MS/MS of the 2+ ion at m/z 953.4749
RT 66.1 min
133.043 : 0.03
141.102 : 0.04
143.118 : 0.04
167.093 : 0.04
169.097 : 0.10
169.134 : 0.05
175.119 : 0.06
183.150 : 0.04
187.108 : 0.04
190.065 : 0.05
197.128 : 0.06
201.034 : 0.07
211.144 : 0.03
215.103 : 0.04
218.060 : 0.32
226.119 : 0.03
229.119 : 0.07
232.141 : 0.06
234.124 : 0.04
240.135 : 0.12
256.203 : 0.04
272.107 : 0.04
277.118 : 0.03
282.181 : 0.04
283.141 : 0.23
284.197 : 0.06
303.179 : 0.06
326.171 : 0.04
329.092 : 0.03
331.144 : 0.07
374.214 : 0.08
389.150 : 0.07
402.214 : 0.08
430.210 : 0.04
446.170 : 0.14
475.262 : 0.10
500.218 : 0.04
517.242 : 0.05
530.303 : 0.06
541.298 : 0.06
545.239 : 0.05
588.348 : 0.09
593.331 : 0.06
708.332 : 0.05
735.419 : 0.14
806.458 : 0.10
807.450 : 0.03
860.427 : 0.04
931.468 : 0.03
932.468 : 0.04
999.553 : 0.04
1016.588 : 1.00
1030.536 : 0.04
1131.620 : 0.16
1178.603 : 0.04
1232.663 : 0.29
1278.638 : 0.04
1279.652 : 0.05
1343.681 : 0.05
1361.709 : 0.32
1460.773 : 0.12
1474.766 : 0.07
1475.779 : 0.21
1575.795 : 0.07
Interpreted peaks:
175.119 → y1
232.141 → y2
303.179 → y3
374.214 → y4
475.262 → y5
588.348 → y6
735.419 → y7
806.458 → y8
1016.588 → y10
1131.620 → y11
1232.663 → y12
1361.709 → y13
1460.773 → y14
1575.795 → y15
218.060 → b2
331.144 → b3
446.170 → b4
545.239 → b5
999.553 → y10-NH3
190.065 → a2
517.242 → a5
183.150 → int(PL-CO)
187.108 → int(DV-CO)
211.144 → int(PL)
215.103 → int(DV)
229.119 → int(LD)
282.181 → int(PLA)
326.171 → int(DPL)
389.150 → int(C[Carbamidomethyl]LD)
133.043 → imm(C(cam))
Shortlist:
1) GC[Carbamidomethyl]LDVETDPLAFLTAAGR | almost certain
PTMs: carbamidomethylation on C2 | Monoisotopic mass: 1904.9302 Da | Backbone bonds with an ion: 15 of 17 | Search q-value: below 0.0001 | From protein: ROK family protein (OGH68_04140, A0ABY6I177) | Taxon: Streptomyces peucetius | Neutral mass: 1904.935 Da

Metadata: Sample organism: Streptomyces peucetius subsp. caesius. The sample was digested using trypsin. Spectra were acquired by HCD fragmentation; the instrument was Q Exactive HF.